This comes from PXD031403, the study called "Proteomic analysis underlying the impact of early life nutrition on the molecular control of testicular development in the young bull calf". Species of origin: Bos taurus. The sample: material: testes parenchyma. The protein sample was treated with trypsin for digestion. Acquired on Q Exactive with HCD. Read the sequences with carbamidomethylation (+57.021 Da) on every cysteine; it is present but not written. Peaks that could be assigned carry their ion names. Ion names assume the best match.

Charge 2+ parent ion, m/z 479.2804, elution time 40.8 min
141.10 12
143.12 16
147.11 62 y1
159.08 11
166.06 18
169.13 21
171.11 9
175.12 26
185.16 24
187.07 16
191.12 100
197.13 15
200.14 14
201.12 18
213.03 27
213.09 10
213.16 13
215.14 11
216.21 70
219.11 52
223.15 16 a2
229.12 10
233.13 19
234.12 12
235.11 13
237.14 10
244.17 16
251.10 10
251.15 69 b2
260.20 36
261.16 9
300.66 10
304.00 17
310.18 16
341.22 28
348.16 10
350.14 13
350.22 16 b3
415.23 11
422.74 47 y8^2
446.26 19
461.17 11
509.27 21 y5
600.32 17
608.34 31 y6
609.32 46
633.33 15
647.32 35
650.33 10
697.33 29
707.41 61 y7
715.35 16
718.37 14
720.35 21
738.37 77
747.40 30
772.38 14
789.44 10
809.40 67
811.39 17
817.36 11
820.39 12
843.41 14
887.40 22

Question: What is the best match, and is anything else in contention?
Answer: LHVVFGGTK [99%]
Another precursor seems to contribute: FAEYGEIK, 2+, precursor 478.74. Ions: 219.11 -> b2; 260.20 -> y2; 348.16 -> b3; 446.26 -> y4; 609.32 -> y5; 738.37 -> y6; 809.40 -> y7